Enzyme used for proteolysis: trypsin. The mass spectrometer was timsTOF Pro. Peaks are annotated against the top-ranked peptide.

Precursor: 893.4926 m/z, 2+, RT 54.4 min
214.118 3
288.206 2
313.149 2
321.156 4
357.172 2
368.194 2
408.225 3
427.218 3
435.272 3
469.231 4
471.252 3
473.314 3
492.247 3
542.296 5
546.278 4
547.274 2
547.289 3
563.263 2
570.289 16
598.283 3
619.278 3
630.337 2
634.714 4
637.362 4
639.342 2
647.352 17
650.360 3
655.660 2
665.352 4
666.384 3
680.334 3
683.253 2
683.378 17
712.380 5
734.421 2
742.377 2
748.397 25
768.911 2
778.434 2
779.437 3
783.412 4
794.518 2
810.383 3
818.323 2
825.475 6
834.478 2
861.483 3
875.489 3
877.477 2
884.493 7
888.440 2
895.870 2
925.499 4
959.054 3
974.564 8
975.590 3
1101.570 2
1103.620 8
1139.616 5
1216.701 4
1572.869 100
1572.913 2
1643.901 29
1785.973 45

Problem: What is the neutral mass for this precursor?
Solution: The m/z less the proton mass (1.00728), all multiplied by 2, is 1784.971 Da.

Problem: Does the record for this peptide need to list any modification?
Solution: No, none to report.

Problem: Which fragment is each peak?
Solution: 214.118 (b3), 288.206 (y2), 368.194 (b5), 427.218 (int. LTPD), 435.272 (y3), 542.296 (a7), 570.289 (b7), 630.337 (y5-NH3), 647.352 (y5), 650.360 (y11-H2O^2), 665.352 (b8-H2O), 683.378 (b8), 748.397 (y6), 778.434 (y14-NH3^2), 861.483 (y7), 884.493 (p-H2O^2), 925.499 (b10), 974.564 (y8), 1103.620 (y9), 1139.616 (b12), 1216.701 (y10), 1572.869 (y14), 1643.901 (y15), 1785.973 (p)

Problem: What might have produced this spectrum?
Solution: {"AAAPGTTIEILTPDFLR": 0.99}

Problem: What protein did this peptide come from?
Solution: Lipoyl synthase (lipA, B8GW82), residues 154 to 170.

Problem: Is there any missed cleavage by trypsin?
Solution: None present.